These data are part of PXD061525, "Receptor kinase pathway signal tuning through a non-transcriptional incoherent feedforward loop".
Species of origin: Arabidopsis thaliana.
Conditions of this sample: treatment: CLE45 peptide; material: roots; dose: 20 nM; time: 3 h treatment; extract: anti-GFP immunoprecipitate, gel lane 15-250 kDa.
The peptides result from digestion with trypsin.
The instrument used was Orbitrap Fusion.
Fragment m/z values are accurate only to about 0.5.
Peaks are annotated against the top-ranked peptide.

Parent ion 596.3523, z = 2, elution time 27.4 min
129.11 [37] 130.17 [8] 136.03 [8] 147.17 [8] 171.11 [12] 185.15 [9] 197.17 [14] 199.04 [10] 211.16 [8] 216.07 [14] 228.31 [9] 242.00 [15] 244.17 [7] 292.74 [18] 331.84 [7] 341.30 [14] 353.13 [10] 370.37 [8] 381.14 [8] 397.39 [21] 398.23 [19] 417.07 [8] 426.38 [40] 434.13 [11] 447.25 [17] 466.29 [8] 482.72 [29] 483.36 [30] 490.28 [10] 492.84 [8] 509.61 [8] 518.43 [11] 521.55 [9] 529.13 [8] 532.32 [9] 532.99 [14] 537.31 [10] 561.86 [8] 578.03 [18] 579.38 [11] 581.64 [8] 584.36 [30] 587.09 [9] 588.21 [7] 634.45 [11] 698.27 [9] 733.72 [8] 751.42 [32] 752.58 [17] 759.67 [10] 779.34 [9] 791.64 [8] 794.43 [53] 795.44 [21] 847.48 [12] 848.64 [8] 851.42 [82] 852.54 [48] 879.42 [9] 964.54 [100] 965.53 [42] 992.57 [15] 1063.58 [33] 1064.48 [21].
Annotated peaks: b2-NH3+ (211.16), b2+ (228.31), y6++ (292.74), b3+ (341.30), a4+ (370.37), b4-NH3+ (381.14), y9++ (426.38), y5+ (447.25), y10++ (482.72), y11++ (532.32), y6+ (584.36), y8+ (794.43), y8+ isotope (795.44), y9+ (851.42), y9+ isotope (852.54), y10+ (964.54), y10+ isotope (965.53), y11+ (1063.58), y11+ isotope (1064.48)
Sequence: KVIGPIHGASGR (confidence 0.99)
Chemical formula: C52H90N18O14
Calculated mass: 1190.6884 Da
Precursor mass error: +1.4 ppm
Explained intensity: 52%
Backbone bonds with an ion: 6 of 11
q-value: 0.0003
Measured neutral mass: 1190.690 Da
Order taken from the database: P5-I6, G8-R12